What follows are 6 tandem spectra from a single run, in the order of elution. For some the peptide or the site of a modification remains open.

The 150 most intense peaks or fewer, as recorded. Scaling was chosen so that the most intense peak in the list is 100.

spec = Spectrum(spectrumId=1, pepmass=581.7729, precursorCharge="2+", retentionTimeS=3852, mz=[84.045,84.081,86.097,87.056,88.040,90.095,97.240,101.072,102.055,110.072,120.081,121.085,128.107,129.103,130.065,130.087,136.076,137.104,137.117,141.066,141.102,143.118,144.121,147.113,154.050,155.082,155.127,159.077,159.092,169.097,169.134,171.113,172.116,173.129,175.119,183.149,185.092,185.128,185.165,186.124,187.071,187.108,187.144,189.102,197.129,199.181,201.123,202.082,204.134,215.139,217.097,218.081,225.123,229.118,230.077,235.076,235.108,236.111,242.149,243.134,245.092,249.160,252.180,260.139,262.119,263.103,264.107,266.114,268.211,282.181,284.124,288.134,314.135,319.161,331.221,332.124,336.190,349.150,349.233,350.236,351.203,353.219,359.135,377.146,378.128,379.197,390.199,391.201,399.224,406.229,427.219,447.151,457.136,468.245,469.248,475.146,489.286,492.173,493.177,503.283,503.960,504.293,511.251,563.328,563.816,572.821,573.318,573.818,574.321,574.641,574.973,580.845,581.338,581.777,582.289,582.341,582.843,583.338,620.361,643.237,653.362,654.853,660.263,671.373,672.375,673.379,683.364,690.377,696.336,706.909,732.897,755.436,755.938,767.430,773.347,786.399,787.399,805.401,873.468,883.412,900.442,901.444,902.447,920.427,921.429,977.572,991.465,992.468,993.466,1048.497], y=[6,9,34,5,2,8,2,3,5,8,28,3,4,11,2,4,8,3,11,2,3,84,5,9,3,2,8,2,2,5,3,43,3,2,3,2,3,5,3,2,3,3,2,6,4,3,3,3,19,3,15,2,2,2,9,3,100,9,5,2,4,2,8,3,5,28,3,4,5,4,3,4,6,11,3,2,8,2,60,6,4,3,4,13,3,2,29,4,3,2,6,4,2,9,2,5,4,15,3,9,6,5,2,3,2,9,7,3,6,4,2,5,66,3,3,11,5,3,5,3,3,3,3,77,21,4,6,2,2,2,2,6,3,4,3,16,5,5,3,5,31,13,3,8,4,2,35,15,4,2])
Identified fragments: 147.113: y1 +K, 204.134: y2 +G, 319.161: y3 +D, 390.199: y4 +A, 503.283: y5 +I, 671.373: y7 +PA, 336.190: y7 2+, 786.399: y8 +D, 900.442: y9 +N, 263.103: b2 +N[Deamidated]F, 377.146: b3 +N, 492.173: b4 +D, 660.263: b6 +PA, 773.347: b7 +I, 129.103: y1-H2O, 130.087: y1-NH3, 186.124: y2-H2O, 187.108: y2-NH3, 653.362: y7-H2O, 883.412: y9-NH3, 245.092: b2-H2O, 359.135: b3-H2O, 475.146: b4-NH3, 643.237: b6-NH3, 88.040: a1, 235.108: a2, 349.150: a3, 581.777: prec 2+, 141.102: internal-PA-CO, 159.077: internal-AD-CO, 169.097: internal-PA, 185.128: internal-AI, 187.071: internal-AD, 202.082: internal-ND-CO, 230.077: internal-ND, 262.119: internal-FN, 282.181: internal-PAI, 284.124: internal-DPA, 353.219: internal-PAIA, 468.245: internal-PAIAD, 84.081: imm K-NH3, 86.097: imm L/I, 87.056: imm N, 120.081: imm F, 121.085: imm F isotope, 236.111: a2 isotope, 264.107: b2 isotope, 391.201: y4 isotope, 469.248: internal-PAIAD isotope, 493.177: b4 isotope, 672.375: y7 isotope, 673.379: y7 2nd isotope, 787.399: y8 isotope, 901.444: y9 isotope, 902.447: y9 2nd isotope
Suggested sequence: N[Deamidated]FNDPAIADGK [98%]
Mods: deamidation on N1
Calculated mass: 1161.5302 Da
Residues whose order the peaks leave open: N1-F2, P5-A6

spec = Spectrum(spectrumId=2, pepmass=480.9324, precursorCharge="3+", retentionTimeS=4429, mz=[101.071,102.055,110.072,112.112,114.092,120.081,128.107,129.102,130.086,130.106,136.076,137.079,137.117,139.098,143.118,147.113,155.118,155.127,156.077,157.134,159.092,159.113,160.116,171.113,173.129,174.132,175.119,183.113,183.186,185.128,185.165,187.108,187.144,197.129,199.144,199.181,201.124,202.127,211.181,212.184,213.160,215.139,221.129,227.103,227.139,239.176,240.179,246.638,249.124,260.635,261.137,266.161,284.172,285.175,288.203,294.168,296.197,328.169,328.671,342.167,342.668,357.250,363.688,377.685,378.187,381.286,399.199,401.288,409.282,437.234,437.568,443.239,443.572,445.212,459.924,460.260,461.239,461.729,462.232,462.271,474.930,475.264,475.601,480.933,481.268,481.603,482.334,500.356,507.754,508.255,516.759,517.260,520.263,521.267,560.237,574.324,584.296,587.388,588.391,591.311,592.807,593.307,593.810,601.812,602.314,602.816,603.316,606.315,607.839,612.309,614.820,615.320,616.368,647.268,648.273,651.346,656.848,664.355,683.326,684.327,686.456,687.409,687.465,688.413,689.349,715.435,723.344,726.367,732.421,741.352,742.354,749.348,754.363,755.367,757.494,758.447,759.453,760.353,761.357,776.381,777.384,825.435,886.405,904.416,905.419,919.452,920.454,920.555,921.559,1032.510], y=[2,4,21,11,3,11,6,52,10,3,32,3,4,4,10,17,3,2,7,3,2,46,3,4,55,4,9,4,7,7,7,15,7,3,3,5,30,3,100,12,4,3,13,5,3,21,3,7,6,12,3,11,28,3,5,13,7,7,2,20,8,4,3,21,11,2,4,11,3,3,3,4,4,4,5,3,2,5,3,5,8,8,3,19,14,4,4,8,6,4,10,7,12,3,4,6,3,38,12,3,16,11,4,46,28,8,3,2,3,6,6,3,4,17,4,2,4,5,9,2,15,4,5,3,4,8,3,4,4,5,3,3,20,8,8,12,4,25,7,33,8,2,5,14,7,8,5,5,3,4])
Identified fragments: 147.113: y1 +K, 284.172: y2 +H, 399.199: y3 +D, 612.309: y5 +NV, 741.352: y6 +E, 904.416: y7 +Y, 1032.510: y8 +K, 516.759: y8 2+, 601.812: y10 2+ +GL, 651.346: y11 2+ +V, 239.176: b2 +[Delta:H(2)C(2)]-LV, 296.197: b3 +G, 409.282: b4 +L, 129.102: y1-H2O, 130.086: y1-NH3, 266.161: y2-H2O, 723.344: y6-H2O, 886.405: y7-H2O, 507.754: y8-H2O 2+, 592.807: y10-H2O 2+, 112.112: a1, 211.181: a2, 381.286: a4, 474.930: prec-H2O 3+, 480.933: prec 3+, 462.271: internal-GLKY, 102.055: imm E, 110.072: imm H, 136.076: imm Y, 130.106: y1-H2O isotope, 137.079: imm Y isotope, 212.184: a2 isotope, 240.179: b2 isotope, 285.175: y2 isotope, 475.264: prec-H2O 3+ isotope, 475.601: prec-H2O 3+ 2nd isotope, 481.268: prec 3+ isotope, 481.603: prec 3+ 2nd isotope, 508.255: y8-H2O 2+ isotope, 517.260: y8 2+ isotope, 593.307: y10-H2O 2+ isotope, 593.810: y10-H2O 2+ 2nd isotope, 602.314: y10 2+ isotope, 602.816: y10 2+ 2nd isotope, 603.316: y10 2+ 3rd isotope, 742.354: y6 isotope, 905.419: y7 isotope
Suggested sequence: [Delta:H(2)C(2)]-LVGLKYENVDHK [65%]

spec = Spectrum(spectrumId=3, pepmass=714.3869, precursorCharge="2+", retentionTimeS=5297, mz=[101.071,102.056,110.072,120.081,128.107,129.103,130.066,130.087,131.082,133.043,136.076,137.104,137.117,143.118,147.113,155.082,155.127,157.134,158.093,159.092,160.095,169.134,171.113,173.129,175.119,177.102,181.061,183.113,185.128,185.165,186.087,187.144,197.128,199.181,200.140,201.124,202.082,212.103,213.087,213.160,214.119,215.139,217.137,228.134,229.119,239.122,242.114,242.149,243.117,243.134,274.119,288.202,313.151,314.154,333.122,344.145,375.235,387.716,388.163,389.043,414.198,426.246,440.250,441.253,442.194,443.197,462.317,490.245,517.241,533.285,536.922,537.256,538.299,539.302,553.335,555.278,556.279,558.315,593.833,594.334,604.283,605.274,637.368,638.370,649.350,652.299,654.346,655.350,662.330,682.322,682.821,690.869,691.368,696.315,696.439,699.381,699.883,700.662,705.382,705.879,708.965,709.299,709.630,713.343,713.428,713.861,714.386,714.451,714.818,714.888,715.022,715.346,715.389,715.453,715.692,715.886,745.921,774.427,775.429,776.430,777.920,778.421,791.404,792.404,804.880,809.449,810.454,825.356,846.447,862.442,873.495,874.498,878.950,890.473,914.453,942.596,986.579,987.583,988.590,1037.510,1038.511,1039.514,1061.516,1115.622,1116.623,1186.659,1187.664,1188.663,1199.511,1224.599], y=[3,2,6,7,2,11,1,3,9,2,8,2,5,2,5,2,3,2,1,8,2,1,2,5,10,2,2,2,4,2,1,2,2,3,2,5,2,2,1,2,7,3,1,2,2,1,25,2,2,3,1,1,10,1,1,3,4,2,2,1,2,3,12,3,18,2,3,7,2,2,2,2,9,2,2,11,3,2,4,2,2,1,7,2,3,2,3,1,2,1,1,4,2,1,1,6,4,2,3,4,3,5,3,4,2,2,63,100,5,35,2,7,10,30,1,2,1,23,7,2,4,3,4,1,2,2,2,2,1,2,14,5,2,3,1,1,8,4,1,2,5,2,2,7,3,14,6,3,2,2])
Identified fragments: 175.119: y1 +R, 288.202: y2 +L, 375.235: y3 +S, 538.299: y4 +Y, 637.368: y5 +V, 774.427: y6 +H, 387.716: y6 2+, 873.495: y7 +V, 986.579: y8 +L, 1115.622: y9 +E, 558.315: y9 2+, 1186.659: y10 +A, 593.833: y10 2+, 242.114: b2 +[Delta:H(2)C(2)]-SQ, 313.151: b3 +A, 442.194: b4 +E, 555.278: b5 +L, 654.346: b6 +V, 791.404: b7 +H, 890.473: b8 +V, 158.093: y1-NH3, 649.350: y11-NH3 2+, 214.119: a2, 414.198: a4, 705.382: prec-H2O 2+, 705.879: prec-NH3 2+, 714.386: prec 2+, 173.129: internal-SL-CO, 183.113: internal-SL-H2O, 185.165: internal-LV-CO, 201.124: internal-SL, 213.160: internal-LV, 215.139: internal-EL-CO, 243.134: internal-EL, 101.071: imm Q, 102.056: imm E, 110.072: imm H, 136.076: imm Y, 243.117: b2 isotope, 314.154: b3 isotope, 443.197: b4 isotope, 539.302: y4 isotope, 556.279: b5 isotope, 594.334: y10 2+ isotope, 638.370: y5 isotope, 655.350: b6 isotope, 714.888: prec 2+ isotope, 715.389: prec 2+ 2nd isotope, 715.886: prec 2+ 3rd isotope, 775.429: y6 isotope, 776.430: y6 2nd isotope, 792.404: b7 isotope, 874.498: y7 isotope, 987.583: y8 isotope, 988.590: y8 2nd isotope, 1116.623: y9 isotope, 1187.664: y10 isotope, 1188.663: y10 2nd isotope
Suggested sequence: [Delta:H(2)C(2)]-SQAELVHVYSLR [90%]
Mods: an acetaldehyde adduct on the N-terminus
Calculated mass: 1426.7569 Da
Species: Drosophila melanogaster
Residues whose order the peaks leave open: S1-Q2

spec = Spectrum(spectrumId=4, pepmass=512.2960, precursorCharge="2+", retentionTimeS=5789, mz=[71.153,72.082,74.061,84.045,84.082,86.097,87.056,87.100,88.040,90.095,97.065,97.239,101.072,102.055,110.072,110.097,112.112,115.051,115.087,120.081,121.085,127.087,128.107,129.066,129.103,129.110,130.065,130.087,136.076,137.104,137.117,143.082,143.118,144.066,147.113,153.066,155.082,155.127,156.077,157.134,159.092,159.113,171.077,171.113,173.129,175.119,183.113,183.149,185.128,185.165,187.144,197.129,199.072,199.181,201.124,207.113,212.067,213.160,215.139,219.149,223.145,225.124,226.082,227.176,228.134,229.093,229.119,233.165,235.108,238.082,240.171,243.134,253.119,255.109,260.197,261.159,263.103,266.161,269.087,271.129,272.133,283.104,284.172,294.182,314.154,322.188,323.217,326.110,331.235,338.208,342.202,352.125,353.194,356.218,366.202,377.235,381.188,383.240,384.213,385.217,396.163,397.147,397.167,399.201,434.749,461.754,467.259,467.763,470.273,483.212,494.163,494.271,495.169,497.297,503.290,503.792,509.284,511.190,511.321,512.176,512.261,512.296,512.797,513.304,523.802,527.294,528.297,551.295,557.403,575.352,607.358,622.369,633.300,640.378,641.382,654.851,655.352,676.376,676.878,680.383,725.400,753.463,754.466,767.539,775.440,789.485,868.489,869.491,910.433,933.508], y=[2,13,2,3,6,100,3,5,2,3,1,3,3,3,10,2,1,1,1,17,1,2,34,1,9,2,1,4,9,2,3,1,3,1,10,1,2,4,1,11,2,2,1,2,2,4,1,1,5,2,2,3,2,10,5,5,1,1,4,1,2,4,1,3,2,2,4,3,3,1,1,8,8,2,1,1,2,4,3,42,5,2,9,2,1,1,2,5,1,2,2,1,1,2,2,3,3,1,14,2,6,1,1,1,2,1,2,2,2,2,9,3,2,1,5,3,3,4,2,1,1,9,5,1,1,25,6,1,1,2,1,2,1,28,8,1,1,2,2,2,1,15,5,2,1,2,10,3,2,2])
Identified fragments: 147.113: y1 +K, 284.172: y2 +H, 383.240: y3 +V, 470.273: y4 +S, 527.294: y5 +G, 640.378: y6 +L, 753.463: y7 +I, 377.235: y7 2+, 868.489: y8 +D, 434.749: y8 2+, 271.129: b2 +[Acetyl]-LD, 384.213: b3 +I, 497.297: b4 +L, 129.103: y1-H2O, 130.087: y1-NH3, 266.161: y2-H2O, 509.284: y5-H2O, 622.369: y6-H2O, 253.119: b2-H2O, 366.202: b3-H2O, 128.107: a1, 243.134: a2, 356.218: a3, 503.290: prec-H2O 2+, 512.296: prec 2+, 143.118: internal-LG-CO, 171.113: internal-LG, 199.181: internal-IL-CO, 201.124: internal-DI-CO, 227.176: internal-IL, 229.119: internal-DI, 342.202: internal-DIL, 381.188: internal-GSVH, 72.082: imm V, 84.082: imm K-NH3, 86.097: imm L/I, 88.040: imm D, 110.072: imm H, 87.100: imm L/I isotope, 129.110: a1 isotope, 272.133: b2 isotope, 385.217: b3 isotope, 503.792: prec-H2O 2+ isotope, 512.797: prec 2+ isotope, 513.304: prec 2+ 2nd isotope, 528.297: y5 isotope, 641.382: y6 isotope, 754.466: y7 isotope, 869.491: y8 isotope
Suggested sequence: [Acetyl]-LDILGSVHK [85%]
Mods: acetylation on the N-terminus
Calculated mass: 1022.5760 Da
Residues whose order the peaks leave open: none

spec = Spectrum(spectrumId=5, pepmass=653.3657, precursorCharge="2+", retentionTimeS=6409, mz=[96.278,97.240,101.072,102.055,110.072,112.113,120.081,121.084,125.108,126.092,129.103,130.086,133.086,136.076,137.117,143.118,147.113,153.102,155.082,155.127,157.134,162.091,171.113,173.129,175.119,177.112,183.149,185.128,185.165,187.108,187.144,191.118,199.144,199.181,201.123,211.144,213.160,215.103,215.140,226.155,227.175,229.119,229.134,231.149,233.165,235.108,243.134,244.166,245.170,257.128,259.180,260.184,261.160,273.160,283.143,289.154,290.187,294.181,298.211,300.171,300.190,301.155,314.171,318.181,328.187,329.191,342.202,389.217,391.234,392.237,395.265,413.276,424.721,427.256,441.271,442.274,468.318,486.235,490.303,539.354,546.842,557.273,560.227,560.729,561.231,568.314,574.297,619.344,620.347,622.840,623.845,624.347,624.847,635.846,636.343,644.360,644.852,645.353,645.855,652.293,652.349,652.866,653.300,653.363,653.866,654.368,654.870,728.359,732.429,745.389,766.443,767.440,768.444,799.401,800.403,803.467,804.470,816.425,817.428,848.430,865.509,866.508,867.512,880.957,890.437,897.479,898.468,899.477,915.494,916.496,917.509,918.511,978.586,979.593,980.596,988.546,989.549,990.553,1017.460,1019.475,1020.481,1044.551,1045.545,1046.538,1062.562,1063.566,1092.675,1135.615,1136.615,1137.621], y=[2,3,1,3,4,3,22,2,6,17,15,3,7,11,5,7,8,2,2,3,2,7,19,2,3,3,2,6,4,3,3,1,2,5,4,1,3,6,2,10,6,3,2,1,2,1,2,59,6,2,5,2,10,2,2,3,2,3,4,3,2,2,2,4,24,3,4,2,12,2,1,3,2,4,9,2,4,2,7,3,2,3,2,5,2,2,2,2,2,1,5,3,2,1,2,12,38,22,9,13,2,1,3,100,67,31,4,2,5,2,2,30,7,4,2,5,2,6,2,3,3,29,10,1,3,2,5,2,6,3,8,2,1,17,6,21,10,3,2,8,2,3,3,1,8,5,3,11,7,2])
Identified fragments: 147.113: y1 +K, 244.166: y2 +P, 391.234: y3 +F, 490.303: y4 +V, 619.344: y5 +E, 732.429: y6 +L, 803.467: y7 +A, 917.509: y8 +N, 988.546: y9 +A, 1135.615: y10 +F, 568.314: y10 2+, 171.113: b1 +[Acetyl]-K, 318.181: b2 +F, 389.217: b3 +A, 574.297: b5 +NA, 816.425: b7 +LE, 915.494: b8 +V, 1062.562: b9 +F, 129.103: y1-H2O, 130.086: y1-NH3, 226.155: y2-H2O, 300.171: b2-H2O, 301.155: b2-NH3, 486.235: b4-NH3, 557.273: b5-NH3, 799.401: b7-NH3, 897.479: b8-H2O, 898.468: b8-NH3, 1044.551: b9-H2O, 143.118: a1, 290.187: a2, 644.360: prec-H2O 2+, 644.852: prec-NH3 2+, 653.363: prec 2+, 157.134: internal-AL-CO, 185.128: internal-AL, 201.123: internal-EV-CO, 215.140: internal-LE-CO, 229.119: internal-EV, 243.134: internal-LE, 314.171: internal-ALE, 342.202: internal-LEV, 102.055: imm E, 120.081: imm F, 121.084: imm F isotope, 245.170: y2 isotope, 392.237: y3 isotope, 645.353: prec-NH3 2+ isotope, 645.855: prec-NH3 2+ 2nd isotope, 653.866: prec 2+ isotope, 654.368: prec 2+ 2nd isotope, 654.870: prec 2+ 3rd isotope, 800.403: b7-NH3 isotope, 804.470: y7 isotope, 817.428: b7 isotope, 899.477: b8-NH3 isotope, 916.496: b8 isotope, 918.511: y8 isotope, 989.549: y9 isotope, 990.553: y9 2nd isotope, 1063.566: b9 isotope, 1136.615: y10 isotope, 1137.621: y10 2nd isotope
Suggested sequence: [Acetyl]-KFANALEVFPK [90%]
Mods: acetylation on the N-terminus
Calculated mass: 1304.7129 Da
Species: Drosophila melanogaster
Residues whose order the peaks leave open: none

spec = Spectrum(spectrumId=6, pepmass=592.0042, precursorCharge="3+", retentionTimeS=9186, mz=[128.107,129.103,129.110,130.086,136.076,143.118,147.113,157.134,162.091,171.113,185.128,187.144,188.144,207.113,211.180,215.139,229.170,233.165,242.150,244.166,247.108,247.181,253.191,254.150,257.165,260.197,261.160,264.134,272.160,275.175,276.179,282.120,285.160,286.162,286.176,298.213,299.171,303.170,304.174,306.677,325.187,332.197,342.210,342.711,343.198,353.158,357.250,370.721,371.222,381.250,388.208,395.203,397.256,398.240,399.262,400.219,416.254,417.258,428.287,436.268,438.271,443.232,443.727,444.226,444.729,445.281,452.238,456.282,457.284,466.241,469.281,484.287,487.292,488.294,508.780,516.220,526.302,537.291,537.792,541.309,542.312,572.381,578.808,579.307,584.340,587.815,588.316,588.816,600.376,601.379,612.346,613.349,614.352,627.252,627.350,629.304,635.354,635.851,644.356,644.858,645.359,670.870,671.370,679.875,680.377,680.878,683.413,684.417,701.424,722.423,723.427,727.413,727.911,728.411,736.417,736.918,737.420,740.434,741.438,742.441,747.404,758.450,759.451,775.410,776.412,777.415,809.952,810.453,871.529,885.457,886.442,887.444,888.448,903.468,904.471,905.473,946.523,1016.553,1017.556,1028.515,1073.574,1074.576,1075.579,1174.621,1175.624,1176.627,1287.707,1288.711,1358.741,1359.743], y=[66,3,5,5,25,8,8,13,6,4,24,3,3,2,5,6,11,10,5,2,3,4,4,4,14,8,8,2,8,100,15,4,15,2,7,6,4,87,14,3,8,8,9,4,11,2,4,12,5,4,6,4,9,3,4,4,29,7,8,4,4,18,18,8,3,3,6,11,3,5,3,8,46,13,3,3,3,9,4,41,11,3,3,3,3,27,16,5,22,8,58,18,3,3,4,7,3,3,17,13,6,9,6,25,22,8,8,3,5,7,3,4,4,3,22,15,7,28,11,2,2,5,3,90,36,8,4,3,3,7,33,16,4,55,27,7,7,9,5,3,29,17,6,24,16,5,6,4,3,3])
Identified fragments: 147.113: y1 +K, 260.197: y2 +L, 397.256: y3 +H, 484.287: y4 +S, 541.309: y5 +G, 612.346: y6 +A, 306.677: y6 2+, 775.410: y7 +Y, 388.208: y7 2+, 903.468: y8 +Q, 452.238: y8 2+, 1016.553: y9 +I, 508.780: y9 2+, 1073.574: y10 +G, 537.291: y10 2+, 1174.621: y11 +T, 587.815: y11 2+, 1287.707: y12 +L, 644.356: y12 2+, 1358.741: y13 +A, 679.875: y13 2+, 736.417: y14 2+ +I, 809.952: y15 2+ +F, 303.170: b2 +[Acetyl]-LF, 416.254: b3 +I, 487.292: b4 +A, 600.376: b5 +L, 701.424: b6 +T, 758.450: b7 +G, 871.529: b8 +I, 129.103: y1-H2O, 130.086: y1-NH3, 885.457: y8-H2O, 886.442: y8-NH3, 443.232: y8-H2O 2+, 443.727: y8-NH3 2+, 578.808: y11-H2O 2+, 635.354: y12-H2O 2+, 670.870: y13-H2O 2+, 727.413: y14-H2O 2+, 285.160: b2-H2O, 398.240: b3-H2O, 469.281: b4-H2O, 683.413: b6-H2O, 740.434: b7-H2O, 128.107: a1, 275.175: a2, 572.381: a5, 143.118: internal-GI-CO, 157.134: internal-IA-CO, 171.113: internal-GI, 185.128: internal-IA, 187.144: internal-LT-CO, 215.139: internal-LT, 233.165: internal-FI-CO, 242.150: internal-IQ, 254.150: internal-LTG-H2O, 261.160: internal-FI, 272.160: internal-LTG, 282.120: internal-GSH, 286.176: internal-ALT, 298.213: internal-IAL, 299.171: internal-GIQ, 332.197: internal-FIA, 343.198: internal-ALTG, 353.158: internal-AGSH, 395.203: internal-GSHL, 399.262: internal-IALT, 400.219: internal-TGIQ, 445.281: internal-FIAL, 136.076: imm Y, 129.110: a1 isotope, 276.179: a2 isotope, 286.162: b2-H2O isotope, 304.174: b2 isotope, 417.258: b3 isotope, 444.226: y8-NH3 2+ isotope, 444.729: y8-NH3 2+ 2nd isotope, 488.294: b4 isotope, 537.792: y10 2+ isotope, 542.312: y5 isotope, 579.307: y11-H2O 2+ isotope, 588.316: y11 2+ isotope, 588.816: y11 2+ 2nd isotope, 601.379: b5 isotope, 613.349: y6 isotope, 614.352: y6 2nd isotope, 635.851: y12-H2O 2+ isotope, 644.858: y12 2+ isotope, 645.359: y12 2+ 2nd isotope, 671.370: y13-H2O 2+ isotope, 680.377: y13 2+ isotope, 680.878: y13 2+ 2nd isotope, 684.417: b6-H2O isotope, 727.911: y14-H2O 2+ isotope, 728.411: y14-H2O 2+ 2nd isotope, 736.918: y14 2+ isotope, 737.420: y14 2+ 2nd isotope, 741.438: b7-H2O isotope, 742.441: b7-H2O 2nd isotope, 759.451: b7 isotope, 776.412: y7 isotope, 777.415: y7 2nd isotope, 810.453: y15 2+ isotope, 887.444: y8-NH3 isotope, 888.448: y8-NH3 2nd isotope, 904.471: y8 isotope, 905.473: y8 2nd isotope, 1017.556: y9 isotope, 1074.576: y10 isotope, 1075.579: y10 2nd isotope, 1175.624: y11 isotope, 1176.627: y11 2nd isotope, 1288.711: y12 isotope, 1359.743: y13 isotope
Suggested sequence: [Acetyl]-LFIALTGIQYAGSHLK [85%]
Mods: acetylation on the N-terminus
Calculated mass: 1772.9825 Da
Residues whose order the peaks leave open: none

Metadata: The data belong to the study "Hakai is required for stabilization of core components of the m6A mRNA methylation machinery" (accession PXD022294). The sample was obtained from Drosophila melanogaster. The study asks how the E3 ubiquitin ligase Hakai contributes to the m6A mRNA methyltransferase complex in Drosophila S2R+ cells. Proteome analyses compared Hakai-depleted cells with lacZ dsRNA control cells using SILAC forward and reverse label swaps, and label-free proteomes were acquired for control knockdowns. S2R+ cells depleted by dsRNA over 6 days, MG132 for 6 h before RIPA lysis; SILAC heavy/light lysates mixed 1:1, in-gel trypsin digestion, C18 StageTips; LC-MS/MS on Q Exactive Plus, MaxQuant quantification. The protease used was trypsin. Instrument and fragmentation method: Q Exactive Plus, HCD.